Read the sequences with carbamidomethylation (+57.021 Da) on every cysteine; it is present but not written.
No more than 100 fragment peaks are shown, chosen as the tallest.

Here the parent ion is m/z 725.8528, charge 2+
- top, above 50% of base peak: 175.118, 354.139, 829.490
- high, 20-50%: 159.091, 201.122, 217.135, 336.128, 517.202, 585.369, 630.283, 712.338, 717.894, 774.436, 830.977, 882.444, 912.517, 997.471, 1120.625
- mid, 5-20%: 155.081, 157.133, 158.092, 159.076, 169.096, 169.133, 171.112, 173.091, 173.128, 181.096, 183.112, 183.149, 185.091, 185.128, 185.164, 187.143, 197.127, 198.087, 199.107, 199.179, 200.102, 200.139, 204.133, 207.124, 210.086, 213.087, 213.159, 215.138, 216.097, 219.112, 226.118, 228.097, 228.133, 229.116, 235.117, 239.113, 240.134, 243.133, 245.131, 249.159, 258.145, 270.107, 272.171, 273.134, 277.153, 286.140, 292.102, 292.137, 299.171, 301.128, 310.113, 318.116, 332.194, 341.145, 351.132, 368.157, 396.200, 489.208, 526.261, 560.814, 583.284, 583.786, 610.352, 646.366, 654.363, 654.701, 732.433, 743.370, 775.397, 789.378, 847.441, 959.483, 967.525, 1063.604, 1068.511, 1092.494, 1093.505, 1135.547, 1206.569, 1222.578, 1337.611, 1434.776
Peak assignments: 175.118 (y1), 526.261 (y4), 712.338 (y5), 882.444 (y7), 997.471 (y8), 1068.511 (y9), 583.284 (y10 2+), 1222.578 (y11), 1337.611 (y12), 229.116 (b2), 286.140 (b3), 158.092 (y1-NH3), 201.122 (a2), 258.145 (a3), 159.091 (imm(W)), 583.786 (y10 2+ M+1)
Hits:
1) IDGPADGIWTSYR - 0.99
PTMs: none; Molecular formula: C65H95N17O21; Calculated monoisotopic mass: 1449.6888 Da; Mass error: +1.5 ppm; Bonds covered: 9 of 12; Protein: Phytanoyl-CoA dioxygenase (PTTT1_LOCUS26214, A0A8J9X7G7); Residues: 300-312; Species: Phaeodactylum tricornutum; Observed mass: 1449.691 Da; Residues the ladder does not order: G7-I8, T10-Y12
Probable co-eluting peptide: DTHYLIGSAVGPHPFPTIVR/3 at m/z 726.39, with 354.139 (b3), 517.202 (b4), 585.369 (y5), 630.283 (b5), 732.433 (y6), 743.370 (b6), 829.490 (y7), 1063.604 (y9), 1120.625 (y10), 1434.776 (y14)

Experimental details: Species of origin: Phaeodactylum tricornutum. Recorded for this sample: material: cells. The digesting enzyme was trypsin. Instrument of acquisition: Q Exactive Plus.